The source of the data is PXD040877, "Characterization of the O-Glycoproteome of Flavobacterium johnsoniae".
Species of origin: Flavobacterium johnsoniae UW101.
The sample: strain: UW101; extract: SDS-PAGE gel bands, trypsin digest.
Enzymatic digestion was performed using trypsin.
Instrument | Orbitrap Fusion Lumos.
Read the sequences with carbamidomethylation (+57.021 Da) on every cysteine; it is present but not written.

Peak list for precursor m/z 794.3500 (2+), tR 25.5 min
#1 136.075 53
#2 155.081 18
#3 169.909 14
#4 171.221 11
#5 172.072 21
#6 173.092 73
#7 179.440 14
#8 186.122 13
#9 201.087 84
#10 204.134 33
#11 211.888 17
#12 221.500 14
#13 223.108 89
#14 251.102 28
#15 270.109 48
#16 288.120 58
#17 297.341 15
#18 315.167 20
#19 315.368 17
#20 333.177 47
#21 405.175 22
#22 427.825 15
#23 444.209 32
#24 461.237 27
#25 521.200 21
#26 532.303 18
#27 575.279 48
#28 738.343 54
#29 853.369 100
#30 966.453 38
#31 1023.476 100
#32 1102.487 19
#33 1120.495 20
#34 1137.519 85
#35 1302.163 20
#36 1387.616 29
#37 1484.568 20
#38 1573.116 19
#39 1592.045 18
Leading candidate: AESYNGLDYNQEGK
Certainty: secure
Modified residues: none | Calculated mass: 1586.6849 Da | Matched intensity: 81% | Cleavages seen: 11 of 13 | Neutral mass: 1586.685 Da | Order taken from the database: A1-E2, G13-K14
Identified fragments:
- imm. Y, 136.075
- internal-NG, 172.072
- a2, 173.092
- y2-H2O, 186.122
- b2, 201.087
- y2, 204.134
- internal-SY-CO, 223.108
- internal-SY, 251.102
- b3-H2O, 270.109
- b3, 288.120
- y3-H2O, 315.167
- y3, 333.177
- y4-NH3, 444.209
- y4, 461.237
- internal-DYNQ, 521.200
- y5, 575.279
- y6, 738.343
- y7, 853.369
- y8, 966.453
- y9, 1023.476
- y10-NH3, 1120.495
- y10, 1137.519
- y12, 1387.616